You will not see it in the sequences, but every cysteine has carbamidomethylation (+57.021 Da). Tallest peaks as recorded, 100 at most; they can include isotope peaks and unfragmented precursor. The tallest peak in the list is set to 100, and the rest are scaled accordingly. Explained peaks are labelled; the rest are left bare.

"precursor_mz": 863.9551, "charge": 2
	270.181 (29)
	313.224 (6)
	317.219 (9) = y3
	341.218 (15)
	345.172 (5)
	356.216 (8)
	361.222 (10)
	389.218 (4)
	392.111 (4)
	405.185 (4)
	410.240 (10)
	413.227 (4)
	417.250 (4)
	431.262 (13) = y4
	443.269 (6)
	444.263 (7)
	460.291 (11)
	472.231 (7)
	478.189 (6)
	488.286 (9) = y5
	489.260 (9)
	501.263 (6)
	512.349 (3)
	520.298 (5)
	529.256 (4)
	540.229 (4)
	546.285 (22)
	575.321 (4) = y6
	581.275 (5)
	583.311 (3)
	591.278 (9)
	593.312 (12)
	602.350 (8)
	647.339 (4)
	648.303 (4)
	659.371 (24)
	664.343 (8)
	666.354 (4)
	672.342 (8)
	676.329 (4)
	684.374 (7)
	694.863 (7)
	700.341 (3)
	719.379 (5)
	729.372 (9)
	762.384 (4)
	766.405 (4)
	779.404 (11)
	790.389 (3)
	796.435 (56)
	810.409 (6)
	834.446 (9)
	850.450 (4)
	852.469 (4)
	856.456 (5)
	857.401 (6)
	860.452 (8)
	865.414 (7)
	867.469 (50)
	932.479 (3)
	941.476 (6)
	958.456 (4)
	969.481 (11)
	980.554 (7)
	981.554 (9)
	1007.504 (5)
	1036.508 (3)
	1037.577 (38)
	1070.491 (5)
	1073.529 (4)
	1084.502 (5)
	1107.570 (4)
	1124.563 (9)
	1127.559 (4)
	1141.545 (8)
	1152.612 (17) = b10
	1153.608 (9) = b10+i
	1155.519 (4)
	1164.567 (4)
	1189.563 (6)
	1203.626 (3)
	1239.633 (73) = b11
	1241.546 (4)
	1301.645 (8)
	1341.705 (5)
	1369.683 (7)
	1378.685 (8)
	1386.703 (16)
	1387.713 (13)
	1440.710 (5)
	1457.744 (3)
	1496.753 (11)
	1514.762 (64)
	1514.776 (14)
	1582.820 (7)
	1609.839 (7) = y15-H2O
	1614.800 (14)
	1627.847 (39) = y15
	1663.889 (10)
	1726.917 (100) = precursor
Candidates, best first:
#1 VFINLLDSYSSGNIGK - 90%
Modified residues: none | Molecular formula: C78H123N19O25 | Calculated mass: 1725.8938 Da | Precursor error: +1.1 ppm | Share of listed intensity explained: 25% | Backbone bonds with an ion: 5 of 15 | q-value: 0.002 | Residues whose order the peaks leave open: F2-S10, I14-K16

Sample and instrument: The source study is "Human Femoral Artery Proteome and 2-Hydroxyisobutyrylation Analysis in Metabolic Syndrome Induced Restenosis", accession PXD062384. The sample originates from Homo sapiens. Enzyme used for proteolysis: trypsin. Tandem mass spectra were obtained on timsTOF Pro. Fragment peaks have been charge-reduced to 1+ wherever their charge could be determined.